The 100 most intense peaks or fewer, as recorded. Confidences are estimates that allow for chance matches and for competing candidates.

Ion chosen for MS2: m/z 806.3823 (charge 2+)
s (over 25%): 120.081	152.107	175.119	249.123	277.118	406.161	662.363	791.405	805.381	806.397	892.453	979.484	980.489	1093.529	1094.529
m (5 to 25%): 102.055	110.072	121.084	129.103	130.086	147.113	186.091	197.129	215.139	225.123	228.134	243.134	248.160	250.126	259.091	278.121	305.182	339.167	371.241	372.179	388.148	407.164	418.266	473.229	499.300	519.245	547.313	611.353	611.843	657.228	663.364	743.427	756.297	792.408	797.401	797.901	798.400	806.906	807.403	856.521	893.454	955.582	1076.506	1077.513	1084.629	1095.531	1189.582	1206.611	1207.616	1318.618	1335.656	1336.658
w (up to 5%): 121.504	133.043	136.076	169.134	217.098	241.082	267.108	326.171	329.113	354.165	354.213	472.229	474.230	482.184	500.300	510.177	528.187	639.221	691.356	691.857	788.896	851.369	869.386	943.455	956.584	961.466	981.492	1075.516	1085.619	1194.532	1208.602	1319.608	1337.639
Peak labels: 175.12 [y1+]; 371.24 [y2+]; 499.30 [y3+]; 662.36 [y4+]; 791.41 [y5+]; 892.45 [y6+]; 979.48 [y7+]; 1093.53 [y8+]; 1206.61 [y9+]; 1335.66 [y10+]; 277.12 [b2+]; 406.16 [b3+]; 519.25 [b4+]; 354.21 [y2-NH3+]; 961.47 [y7-H2O+]; 1075.52 [y8-H2O+]; 1076.51 [y8-NH3+]; 1189.58 [y9-NH3+]; 1318.62 [y10-NH3+]; 388.15 [b3-H2O+]; 249.12 [a2+]; 215.14 [int EL-CO]; 225.12 [int EL-H2O]; 228.13 [int LN]; 241.08 [int EE-H2O]; 243.13 [int EL]; 259.09 [int EE]; 354.17 [int EEL-H2O]; 372.18 [int EEL]; 102.06 [immonium E]; 120.08 [immonium F]; 136.08 [immonium Y]; 121.08 [immonium F isotope]; 250.13 [a2+ isotope]; 278.12 [b2+ isotope]; 407.16 [b3+ isotope]; 500.30 [y3+ isotope]; 663.36 [y4+ isotope]; 792.41 [y5+ isotope]; 893.45 [y6+ isotope]; 980.49 [y7+ isotope]; 981.49 [y7+ 2nd isotope]; 1077.51 [y8-NH3+ isotope]; 1094.53 [y8+ isotope]; 1095.53 [y8+ 2nd isotope]; 1207.62 [y9+ isotope]; 1336.66 [y10+ isotope]
Top hit: FEELNSTEYQK[Crotonyl]R
Estimated probability: 90%
Mods: crotonylation on K11 | Calculated monoisotopic mass: 1610.7577 Da | Precursor error: -4.7 ppm | Explained intensity: 67% | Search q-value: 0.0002 | Protein match: Energy-dependent translational throttle protein EttA (ettA, P0A9W4) | Residues: 294-305 | Taxon: Escherichia coli | Observed mass: 1610.750 Da | Residues the ladder does not order: F1-E2

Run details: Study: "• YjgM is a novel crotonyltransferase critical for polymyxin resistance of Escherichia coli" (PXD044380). The sample comes from Escherichia coli. Recorded for this sample: material: whole-cell protein; genotype: wild type; extract: crotonyl-lysine peptide enrichment. Digestion of the proteins employed trypsin. Data were collected with HCD fragmentation on Q Exactive.